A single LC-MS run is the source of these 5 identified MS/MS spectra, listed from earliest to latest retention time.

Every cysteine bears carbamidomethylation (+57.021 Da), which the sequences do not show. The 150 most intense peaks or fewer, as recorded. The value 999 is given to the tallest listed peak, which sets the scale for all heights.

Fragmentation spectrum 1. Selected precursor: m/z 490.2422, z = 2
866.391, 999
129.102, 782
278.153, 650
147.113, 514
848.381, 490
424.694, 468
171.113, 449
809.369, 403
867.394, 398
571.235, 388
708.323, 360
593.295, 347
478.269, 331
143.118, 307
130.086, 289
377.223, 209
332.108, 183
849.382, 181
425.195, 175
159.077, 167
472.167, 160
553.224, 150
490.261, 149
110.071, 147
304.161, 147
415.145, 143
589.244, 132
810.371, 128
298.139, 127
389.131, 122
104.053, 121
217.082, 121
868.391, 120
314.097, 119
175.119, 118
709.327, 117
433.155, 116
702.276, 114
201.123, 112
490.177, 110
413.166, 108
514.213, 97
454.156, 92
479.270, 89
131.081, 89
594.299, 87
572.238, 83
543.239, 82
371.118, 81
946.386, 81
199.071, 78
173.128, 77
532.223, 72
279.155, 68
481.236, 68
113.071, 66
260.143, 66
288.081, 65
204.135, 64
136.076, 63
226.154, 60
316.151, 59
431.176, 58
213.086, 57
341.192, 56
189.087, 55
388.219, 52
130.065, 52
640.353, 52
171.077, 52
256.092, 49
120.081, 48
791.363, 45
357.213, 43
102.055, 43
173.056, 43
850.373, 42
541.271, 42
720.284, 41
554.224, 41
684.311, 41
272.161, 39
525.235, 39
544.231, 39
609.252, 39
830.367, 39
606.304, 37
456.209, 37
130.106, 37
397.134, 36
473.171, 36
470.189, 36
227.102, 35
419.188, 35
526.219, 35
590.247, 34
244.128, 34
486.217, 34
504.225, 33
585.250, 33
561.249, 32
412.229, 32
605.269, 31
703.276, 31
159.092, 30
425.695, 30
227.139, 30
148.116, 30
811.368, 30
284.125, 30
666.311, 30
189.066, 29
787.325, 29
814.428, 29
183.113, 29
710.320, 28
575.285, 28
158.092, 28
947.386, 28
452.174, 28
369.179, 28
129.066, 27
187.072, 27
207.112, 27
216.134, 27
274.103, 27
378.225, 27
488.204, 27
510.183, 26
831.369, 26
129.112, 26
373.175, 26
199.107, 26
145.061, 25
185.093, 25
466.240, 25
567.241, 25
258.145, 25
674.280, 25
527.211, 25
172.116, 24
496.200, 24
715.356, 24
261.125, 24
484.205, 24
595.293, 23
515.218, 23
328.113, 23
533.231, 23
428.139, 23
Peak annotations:
* 104.053 = immonium M
* 129.102 = y(1)-H2O
* 130.086 = y(1)-NH3
* 131.081 = int. GT-CO
* 143.118 = a(2)
* 147.113 = y(1)
* 148.116 = y(1) isotope
* 159.077 = int. GT
* 171.113 = b(2)
* 172.116 = b(2) isotope
* 173.128 = int. TV-CO
* 183.113 = int. TV-H2O
* 189.087 = int. TD-CO
* 199.071 = int. TD-H2O
* 201.123 = int. TV
* 217.082 = int. TD
* 256.092 = int. GTD-H2O
* 260.143 = y(2)-H2O
* 261.125 = y(2)-NH3
* 272.161 = b(3)
* 274.103 = int. GTD
* 278.153 = y(2)
* 279.155 = y(2) isotope
* 298.139 = int. DTV-H2O
* 314.097 = int. TDD-H2O
* 316.151 = int. DTV
* 332.108 = int. TDD
* 369.179 = b(4)-H2O
* 377.223 = y(3)
* 378.225 = y(3) isotope
* 389.131 = int. GTDD
* 424.694 = y(8)-H2O 2+
* 425.195 = y(8)-H2O 2+ isotope
* 425.695 = y(8)-H2O 2+ 2nd isotope
* 431.176 = int. DDTV
* 433.155 = int. TDDT
* 478.269 = y(4)
* 479.270 = y(4) isotope
* 481.236 = prec-H2O 2+
* 484.205 = b(5)-H2O
* 575.285 = y(5)-H2O
* 585.250 = b(6)-H2O
* 593.295 = y(5)
* 594.299 = y(5) isotope
* 708.323 = y(6)
* 709.327 = y(6) isotope
* 791.363 = y(7)-H2O
* 809.369 = y(7)
* 810.371 = y(7) isotope
* 811.368 = y(7) 2nd isotope
* 848.381 = y(8)-H2O
* 849.382 = y(8)-H2O isotope
* 866.391 = y(8)
* 867.394 = y(8) isotope
* 868.391 = y(8) 2nd isotope
Rank 1: LGTDDTVMK
P(correct): 0.99

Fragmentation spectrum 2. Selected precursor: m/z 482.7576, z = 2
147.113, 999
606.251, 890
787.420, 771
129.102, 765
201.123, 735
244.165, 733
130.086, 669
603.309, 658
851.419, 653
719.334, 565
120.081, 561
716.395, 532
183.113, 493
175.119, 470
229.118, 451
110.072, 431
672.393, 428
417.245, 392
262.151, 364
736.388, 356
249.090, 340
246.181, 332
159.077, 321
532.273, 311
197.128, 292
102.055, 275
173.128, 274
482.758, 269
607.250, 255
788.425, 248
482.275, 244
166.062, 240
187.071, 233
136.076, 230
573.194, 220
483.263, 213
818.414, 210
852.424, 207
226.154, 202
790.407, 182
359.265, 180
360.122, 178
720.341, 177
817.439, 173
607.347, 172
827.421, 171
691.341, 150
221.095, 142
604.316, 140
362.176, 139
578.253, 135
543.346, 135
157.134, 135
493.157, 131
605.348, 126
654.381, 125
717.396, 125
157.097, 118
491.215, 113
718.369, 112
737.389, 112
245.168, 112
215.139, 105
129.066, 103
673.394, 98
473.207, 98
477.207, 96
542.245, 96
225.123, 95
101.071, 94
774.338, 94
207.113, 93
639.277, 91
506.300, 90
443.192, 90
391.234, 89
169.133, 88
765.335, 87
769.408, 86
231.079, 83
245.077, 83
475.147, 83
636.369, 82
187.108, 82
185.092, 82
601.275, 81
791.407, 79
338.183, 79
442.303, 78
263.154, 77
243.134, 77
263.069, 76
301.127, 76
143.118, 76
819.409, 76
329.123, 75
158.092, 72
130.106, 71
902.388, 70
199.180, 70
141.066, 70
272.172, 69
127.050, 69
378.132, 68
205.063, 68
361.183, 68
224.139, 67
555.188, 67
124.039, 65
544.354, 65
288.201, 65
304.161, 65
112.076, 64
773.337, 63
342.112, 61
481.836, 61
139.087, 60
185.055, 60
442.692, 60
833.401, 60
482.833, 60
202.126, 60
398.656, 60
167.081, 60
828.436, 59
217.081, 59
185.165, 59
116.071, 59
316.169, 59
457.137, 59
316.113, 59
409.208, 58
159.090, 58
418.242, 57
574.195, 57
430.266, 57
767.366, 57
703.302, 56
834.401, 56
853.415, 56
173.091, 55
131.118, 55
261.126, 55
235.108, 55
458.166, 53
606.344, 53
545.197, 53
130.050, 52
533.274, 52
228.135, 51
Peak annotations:
* 102.055 = immonium E
* 129.102 = y(1)-H2O
* 130.086 = y(1)-NH3
* 130.106 = y(1)-H2O isotope
* 147.113 = y(1)
* 201.123 = a(2)
* 202.126 = a(2) isotope
* 229.118 = b(2)
* 246.181 = y(2)
* 359.265 = y(3)
* 360.122 = int. ETM[Oxidation]-H2O
* 378.132 = int. ETM[Oxidation]
* 442.303 = y(4)-CH4SO
* 482.758 = prec 2+
* 483.263 = prec 2+ isotope
* 491.215 = int. ETM[Oxidation]L
* 493.157 = int. DETM[Oxidation]
* 506.300 = y(4)
* 542.245 = b(5)-CH4SO
* 543.346 = y(5)-CH4SO
* 544.354 = y(5)-CH4SO isotope
* 607.347 = y(5)
* 672.393 = y(6)-CH4SO
* 673.394 = y(6)-CH4SO isotope
* 719.334 = b(6)
* 720.341 = b(6) isotope
* 736.388 = y(6)
* 737.389 = y(6) isotope
* 787.420 = y(7)-CH4SO
* 788.425 = y(7)-CH4SO isotope
* 833.401 = y(7)-H2O
* 834.401 = y(7)-H2O isotope
* 851.419 = y(7)
* 852.424 = y(7) isotope
Rank 1: LDETM[Oxidation]LVK
P(correct): 0.90
Probably mixed in: M[Oxidation]TLADIER, 2+, precursor 482.74. Ions: y(1) 175.119, b(2) 249.090, y(2) 304.161, b(3) 362.176, y(3) 417.245, y(4) 532.273, y(5) 603.309, y(6) 716.395, y(7) 817.439

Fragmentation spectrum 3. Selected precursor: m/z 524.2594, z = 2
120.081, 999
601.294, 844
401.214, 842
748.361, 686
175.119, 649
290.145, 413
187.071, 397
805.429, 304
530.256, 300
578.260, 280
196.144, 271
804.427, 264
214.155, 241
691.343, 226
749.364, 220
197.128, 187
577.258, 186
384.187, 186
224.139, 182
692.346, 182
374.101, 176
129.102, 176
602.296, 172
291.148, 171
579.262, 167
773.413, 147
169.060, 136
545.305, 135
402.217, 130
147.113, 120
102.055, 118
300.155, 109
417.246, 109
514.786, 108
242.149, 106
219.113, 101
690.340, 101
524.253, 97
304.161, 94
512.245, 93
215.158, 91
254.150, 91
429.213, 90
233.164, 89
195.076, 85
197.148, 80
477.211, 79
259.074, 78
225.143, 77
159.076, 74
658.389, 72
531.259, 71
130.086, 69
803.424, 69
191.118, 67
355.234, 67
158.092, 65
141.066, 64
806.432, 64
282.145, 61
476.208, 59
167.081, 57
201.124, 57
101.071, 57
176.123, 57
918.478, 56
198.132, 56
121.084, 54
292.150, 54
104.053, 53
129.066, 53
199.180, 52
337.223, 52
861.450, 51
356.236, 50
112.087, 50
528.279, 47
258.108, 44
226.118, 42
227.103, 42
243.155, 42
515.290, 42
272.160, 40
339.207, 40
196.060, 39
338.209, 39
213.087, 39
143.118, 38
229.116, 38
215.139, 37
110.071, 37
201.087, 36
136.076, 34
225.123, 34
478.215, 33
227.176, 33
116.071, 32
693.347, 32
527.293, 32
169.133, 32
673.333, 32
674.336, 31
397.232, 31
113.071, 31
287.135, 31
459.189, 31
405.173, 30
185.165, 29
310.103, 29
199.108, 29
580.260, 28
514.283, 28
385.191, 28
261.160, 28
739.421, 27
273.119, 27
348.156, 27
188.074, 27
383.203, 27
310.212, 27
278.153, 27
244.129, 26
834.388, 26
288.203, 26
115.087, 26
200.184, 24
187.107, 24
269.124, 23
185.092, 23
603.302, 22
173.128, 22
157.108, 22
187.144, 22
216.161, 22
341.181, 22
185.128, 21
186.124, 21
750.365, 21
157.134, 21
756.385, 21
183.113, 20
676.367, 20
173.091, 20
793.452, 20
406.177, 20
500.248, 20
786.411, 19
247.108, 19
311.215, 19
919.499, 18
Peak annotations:
* 102.055 = a(1)
* 112.087 = immonium R-NH3
* 120.081 = immonium F
* 121.084 = immonium F isotope
* 157.108 = y(1)-H2O
* 158.092 = y(1)-NH3
* 159.076 = a(2)
* 169.060 = b(2)-H2O
* 173.091 = int. AE-CO
* 175.119 = y(1)
* 176.123 = y(1) isotope
* 187.071 = b(2)
* 188.074 = b(2) isotope
* 191.118 = int. FA-CO
* 199.108 = int. EP-CO
* 201.087 = int. AE
* 219.113 = int. FA
* 227.103 = int. EP
* 233.164 = int. LF-CO
* 261.160 = int. LF
* 272.160 = a(3)
* 282.145 = b(3)-H2O
* 287.135 = y(2)-NH3
* 300.155 = b(3)
* 304.161 = y(2)
* 348.156 = int. FAE
* 383.203 = y(3)-H2O
* 384.187 = y(3)-NH3
* 385.191 = y(3)-NH3 isotope
* 401.214 = y(3)
* 402.217 = y(3) isotope
* 429.213 = b(4)-H2O
* 500.248 = b(5)-H2O
* 512.245 = y(4)-H2O
* 530.256 = y(4)
* 531.259 = y(4) isotope
* 601.294 = y(5)
* 602.296 = y(5) isotope
* 603.302 = y(5) 2nd isotope
* 748.361 = y(6)
* 749.364 = y(6) isotope
* 750.365 = y(6) 2nd isotope
* 861.450 = y(7)
Rank 1: EGLFAEPER
P(correct): 0.99
Probably mixed in: QLLLTADDR, 2+, precursor 522.79. Ions: b(2) 242.149, y(2) 290.145, b(3) 355.234, y(3) 405.173, y(4) 476.208, y(5) 577.258, y(6) 690.340, y(7) 803.424

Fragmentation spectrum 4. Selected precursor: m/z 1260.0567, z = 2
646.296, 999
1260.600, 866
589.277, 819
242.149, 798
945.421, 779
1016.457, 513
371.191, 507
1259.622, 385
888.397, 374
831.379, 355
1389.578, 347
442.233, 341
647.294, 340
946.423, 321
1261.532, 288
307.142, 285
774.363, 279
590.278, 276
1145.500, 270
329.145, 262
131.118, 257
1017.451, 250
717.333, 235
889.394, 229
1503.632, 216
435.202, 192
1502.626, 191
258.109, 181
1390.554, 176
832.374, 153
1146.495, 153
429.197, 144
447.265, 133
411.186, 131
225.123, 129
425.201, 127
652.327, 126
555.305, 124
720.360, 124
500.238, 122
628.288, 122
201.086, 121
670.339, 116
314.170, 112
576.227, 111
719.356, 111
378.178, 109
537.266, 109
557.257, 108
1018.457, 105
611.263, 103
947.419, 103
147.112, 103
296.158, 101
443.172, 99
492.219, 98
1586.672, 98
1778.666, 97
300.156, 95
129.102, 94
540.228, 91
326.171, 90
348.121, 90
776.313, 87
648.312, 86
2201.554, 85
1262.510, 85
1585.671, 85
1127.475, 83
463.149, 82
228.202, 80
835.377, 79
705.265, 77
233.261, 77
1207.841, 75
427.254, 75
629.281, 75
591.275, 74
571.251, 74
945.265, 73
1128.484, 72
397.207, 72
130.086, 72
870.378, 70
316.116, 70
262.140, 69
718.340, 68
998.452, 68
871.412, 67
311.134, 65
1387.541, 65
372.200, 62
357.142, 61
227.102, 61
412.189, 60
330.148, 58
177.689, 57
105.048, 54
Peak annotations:
* 129.102 = y(1)-H2O
* 130.086 = y(1)-NH3
* 147.112 = y(1)
* 201.086 = int. EA
* 225.123 = b(2)-NH3
* 242.149 = b(2)
* 258.109 = int. QE
* 296.158 = int. EAL-H2O
* 300.156 = int. ALD
* 307.142 = y(2)
* 311.134 = int. QEA-H2O
* 314.170 = int. EAL
* 316.116 = int. DAE
* 329.145 = int. QEA
* 330.148 = int. QEA isotope
* 348.121 = int. AEM[Oxidation]
* 371.191 = b(3)
* 378.178 = y(3)
* 425.201 = b(4)-NH3
* 429.197 = int. EALD
* 435.202 = y(4)
* 442.233 = b(4)
* 443.172 = int. PGGAC
* 463.149 = int. DAEM[Oxidation]
* 492.219 = y(5)
* 555.305 = b(5)
* 589.277 = y(6)
* 590.278 = y(6) isotope
* 646.296 = y(7)
* 647.294 = y(7) isotope
* 652.327 = b(6)-H2O
* 670.339 = b(6)
* 717.333 = y(8)
* 718.340 = y(8) isotope
* 774.363 = y(9)
* 831.379 = y(10)
* 888.397 = y(11)
* 889.394 = y(11) isotope
* 945.421 = y(12)
* 946.423 = y(12) isotope
* 947.419 = y(12) 2nd isotope
* 1016.457 = y(13)
* 1127.475 = y(14)-H2O
* 1128.484 = y(14)-H2O isotope
* 1145.500 = y(14)
* 1146.495 = y(14) isotope
* 1389.578 = y(16)
* 1503.632 = b(13)
Rank 1: LQEALDAEM[Oxidation]LEDEAGGGGAGPGGACK
P(correct): 0.99

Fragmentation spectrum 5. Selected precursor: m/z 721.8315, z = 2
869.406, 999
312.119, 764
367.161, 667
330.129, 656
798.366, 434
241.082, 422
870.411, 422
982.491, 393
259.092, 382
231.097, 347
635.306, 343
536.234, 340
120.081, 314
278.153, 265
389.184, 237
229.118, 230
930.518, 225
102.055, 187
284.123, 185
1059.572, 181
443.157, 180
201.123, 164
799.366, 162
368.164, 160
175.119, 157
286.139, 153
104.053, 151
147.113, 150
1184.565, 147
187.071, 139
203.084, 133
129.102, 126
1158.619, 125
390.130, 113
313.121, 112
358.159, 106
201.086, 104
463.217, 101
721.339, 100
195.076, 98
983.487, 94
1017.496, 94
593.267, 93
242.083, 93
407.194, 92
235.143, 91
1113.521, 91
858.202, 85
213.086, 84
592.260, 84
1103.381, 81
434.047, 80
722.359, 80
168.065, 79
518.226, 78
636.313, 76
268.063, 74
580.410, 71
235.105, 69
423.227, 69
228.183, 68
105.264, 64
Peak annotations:
* 102.055 = a(1)
* 104.053 = immonium M
* 129.102 = y(1)-H2O
* 147.113 = y(1)
* 201.086 = int. EA
* 201.123 = int. VE-CO
* 203.084 = int. AM
* 229.118 = int. VE
* 231.097 = a(2)
* 241.082 = b(2)-H2O
* 259.092 = b(2)
* 278.153 = y(2)
* 312.119 = b(3)-H2O
* 313.121 = b(3)-H2O isotope
* 330.129 = b(3)
* 358.159 = int. VEE
* 389.184 = y(3)-H2O
* 390.130 = int. EEM
* 407.194 = y(3)
* 443.157 = b(4)-H2O
* 463.217 = int. AYVE
* 518.226 = y(4)-H2O
* 536.234 = y(4)
* 635.306 = y(5)
* 636.313 = y(5) isotope
* 798.366 = y(6)
* 799.366 = y(6) isotope
* 869.406 = y(7)
* 870.411 = y(7) isotope
* 982.491 = y(8)
* 983.487 = y(8) isotope
* 1113.521 = y(9)
* 1184.565 = y(10)
Rank 1: EEAMIAYVEEMK
P(correct): 0.99

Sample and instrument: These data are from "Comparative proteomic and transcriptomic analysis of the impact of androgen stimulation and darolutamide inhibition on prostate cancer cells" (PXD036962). organism=Homo sapiens. Recorded for this sample: strain: VCaP; material: prostate cancer cell line. The proteins were cleaved with trypsin. Mass spectrometer: Q Exactive Plus. Fragmentation method: HCD.